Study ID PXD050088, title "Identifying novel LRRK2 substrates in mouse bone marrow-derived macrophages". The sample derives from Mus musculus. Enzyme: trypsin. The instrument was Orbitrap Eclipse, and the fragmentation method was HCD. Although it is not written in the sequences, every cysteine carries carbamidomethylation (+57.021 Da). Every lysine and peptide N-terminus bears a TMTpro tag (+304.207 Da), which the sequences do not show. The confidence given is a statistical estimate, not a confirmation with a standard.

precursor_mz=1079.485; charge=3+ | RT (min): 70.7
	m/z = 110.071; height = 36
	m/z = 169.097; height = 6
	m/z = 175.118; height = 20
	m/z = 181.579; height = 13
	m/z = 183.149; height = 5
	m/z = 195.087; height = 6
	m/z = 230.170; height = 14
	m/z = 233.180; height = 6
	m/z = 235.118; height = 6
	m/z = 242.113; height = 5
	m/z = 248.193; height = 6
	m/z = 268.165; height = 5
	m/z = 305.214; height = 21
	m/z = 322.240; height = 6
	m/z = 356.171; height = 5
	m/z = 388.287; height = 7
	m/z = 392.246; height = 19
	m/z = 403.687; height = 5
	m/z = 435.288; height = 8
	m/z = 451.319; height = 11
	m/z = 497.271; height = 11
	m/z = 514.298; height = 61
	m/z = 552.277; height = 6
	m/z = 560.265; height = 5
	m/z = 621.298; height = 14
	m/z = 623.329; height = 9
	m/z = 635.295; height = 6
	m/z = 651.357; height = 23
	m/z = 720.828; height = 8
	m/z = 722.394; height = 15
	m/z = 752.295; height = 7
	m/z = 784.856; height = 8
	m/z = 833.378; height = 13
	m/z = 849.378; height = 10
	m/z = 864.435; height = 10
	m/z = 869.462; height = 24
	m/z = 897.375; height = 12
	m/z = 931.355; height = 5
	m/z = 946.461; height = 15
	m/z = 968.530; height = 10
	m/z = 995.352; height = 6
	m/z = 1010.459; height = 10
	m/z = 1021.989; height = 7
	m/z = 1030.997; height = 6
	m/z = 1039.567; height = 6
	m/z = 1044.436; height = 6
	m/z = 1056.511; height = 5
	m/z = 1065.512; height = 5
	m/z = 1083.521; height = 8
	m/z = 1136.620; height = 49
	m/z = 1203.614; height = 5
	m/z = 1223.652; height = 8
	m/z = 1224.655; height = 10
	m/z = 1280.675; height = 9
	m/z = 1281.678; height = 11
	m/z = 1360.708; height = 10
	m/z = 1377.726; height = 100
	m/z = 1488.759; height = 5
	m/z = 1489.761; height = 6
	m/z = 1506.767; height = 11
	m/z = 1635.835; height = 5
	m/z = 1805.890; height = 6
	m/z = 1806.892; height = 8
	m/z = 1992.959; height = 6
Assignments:
175.118	y(1) +R
514.298	y(4) +PLE
651.357	y(5) +H
722.394	y(6) +A
869.462	y(7) +F
968.530	y(8) +V
1039.567	y(9) +A
1136.620	y(10) +P
1223.652	y(11) +S
1280.675	y(12) +G
1377.726	y(13) +P
1506.767	y(14) +E
1805.890	y(17) +GNQ
392.246	b(1) +S
552.277	b(2) +C
995.352	b(5) +S[Phospho]M[Oxidation]E
497.271	y(4)-NH3
1360.708	y(13)-NH3
1488.759	y(14)-H2O
621.298	b(3)-H3PO4
897.375	b(5)-H3PO4
931.355	b(5)-CH4SO
1010.459	b(6)-H3PO4
1044.436	b(6)-CH4SO
169.097	PA internal
195.087	HG internal
235.118	HP internal
242.113	PGS internal
268.165	PAV internal
356.171	FAH internal
623.329	PAVFAH internal
110.071	Imm-H
305.214	tag ion
1224.655	y(11) 13C
1281.678	y(12) 13C
1489.761	y(14)-H2O 13C
1806.892	y(17) 13C
Candidate peptides:
1. SCS[Phospho]M[Oxidation]ELHGEGNQEPGSPAVFAHPLER [confident]
Mods: phosphorylation on S3 and oxidation on M4; Formula: C127[13C]7H208N37[15N]2O48PS2; Share of listed intensity explained: 73%; Bond coverage: 16 of 25; Protein match: DENN domain-containing protein 4C (Dennd4c, A6H8H2); Location: 1246-1271; Organism: Mus musculus